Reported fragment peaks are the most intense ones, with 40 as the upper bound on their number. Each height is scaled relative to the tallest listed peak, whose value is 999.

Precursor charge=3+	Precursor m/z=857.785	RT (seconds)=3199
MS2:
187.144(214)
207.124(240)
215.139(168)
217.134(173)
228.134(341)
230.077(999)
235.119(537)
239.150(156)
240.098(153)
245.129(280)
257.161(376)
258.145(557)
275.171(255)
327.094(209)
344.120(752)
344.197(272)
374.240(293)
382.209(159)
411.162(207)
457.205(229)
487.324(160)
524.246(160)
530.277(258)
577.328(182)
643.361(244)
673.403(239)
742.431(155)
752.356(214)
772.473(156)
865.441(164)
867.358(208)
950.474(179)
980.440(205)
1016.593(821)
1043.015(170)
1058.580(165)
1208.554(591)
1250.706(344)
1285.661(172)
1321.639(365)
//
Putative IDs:
  DNNLADSHILDIPHPFVWIVQK - 0.99
PTMs: none; Elemental formula: C119H179N31O33; Theoretical neutral mass: 2570.3282 Da; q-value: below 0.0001; From protein: Phosphoribosylaminoimidazole-succinocarboxamide synthase (purC, B6EMJ7); Taxon: Aliivibrio salmonicida; Measured neutral mass: 2570.333 Da
Ion assignments:
- 230.077: b2
- 1016.593: y8
- 344.120: b3
- 1208.554: b11
- 258.145: y2-NH3
- 235.119: int PH
- 257.161: y2-H2O
- 1321.639: b12
- 1250.706: y10
- 228.134: int NL
- 374.240: y3
- 245.129: int PF
- 344.197: int PFV
- 530.277: int PFVW
- 275.171: y2
- 643.361: int PFVWI
- 207.124: int PH-CO
- 673.403: y5
- 457.205: b4
- 327.094: b3-NH3
- 867.358: b8
- 411.162: int ADSH
- 980.440: b9
- 577.328: y9²⁺
- 217.134: int PF-CO
- 1043.015: b18²⁺
- 487.324: y4
- 772.473: y6
- 742.431: int PFVWIV

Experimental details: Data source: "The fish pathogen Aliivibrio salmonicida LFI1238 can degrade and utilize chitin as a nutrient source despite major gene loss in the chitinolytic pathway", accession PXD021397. The biological material was derived from Aliivibrio salmonicida LFI1238. Conditions of this sample: strain: LFI1238; medium: minimal medium with 1% beta-chitin as sole carbon source; time: mid-exponential phase. Protease used: trypsin. The instrument in this experiment was Q Exactive; ions were fragmented by HCD.